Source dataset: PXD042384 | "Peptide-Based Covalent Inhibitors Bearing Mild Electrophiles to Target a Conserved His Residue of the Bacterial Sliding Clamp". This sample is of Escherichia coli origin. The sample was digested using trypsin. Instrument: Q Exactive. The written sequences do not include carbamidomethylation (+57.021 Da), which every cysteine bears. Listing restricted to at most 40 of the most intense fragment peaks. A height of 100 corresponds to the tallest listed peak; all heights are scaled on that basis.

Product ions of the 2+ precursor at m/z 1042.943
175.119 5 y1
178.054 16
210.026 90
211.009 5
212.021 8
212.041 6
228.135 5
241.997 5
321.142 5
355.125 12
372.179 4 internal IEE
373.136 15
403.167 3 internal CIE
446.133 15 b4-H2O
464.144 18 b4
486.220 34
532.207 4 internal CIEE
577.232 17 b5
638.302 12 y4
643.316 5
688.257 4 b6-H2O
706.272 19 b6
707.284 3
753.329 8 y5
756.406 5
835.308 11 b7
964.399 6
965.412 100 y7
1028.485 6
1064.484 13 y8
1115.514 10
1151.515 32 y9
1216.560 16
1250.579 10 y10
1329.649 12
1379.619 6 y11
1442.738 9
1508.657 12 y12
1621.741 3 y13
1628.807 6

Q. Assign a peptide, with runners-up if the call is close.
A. [Acetyl]-SSSCIEEVSVPDDNWYR, probability 0.99

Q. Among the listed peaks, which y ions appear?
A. y1, y4, y5, y7, y8, y9, y10, y11, y12 and y13.

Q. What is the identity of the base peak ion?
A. m/z 965.412 is identified as y7, representing the last 7 residues (PDDNWYR), charge 1+.

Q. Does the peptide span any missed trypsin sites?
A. It has none.

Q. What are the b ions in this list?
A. b4, b5, b6 and b7.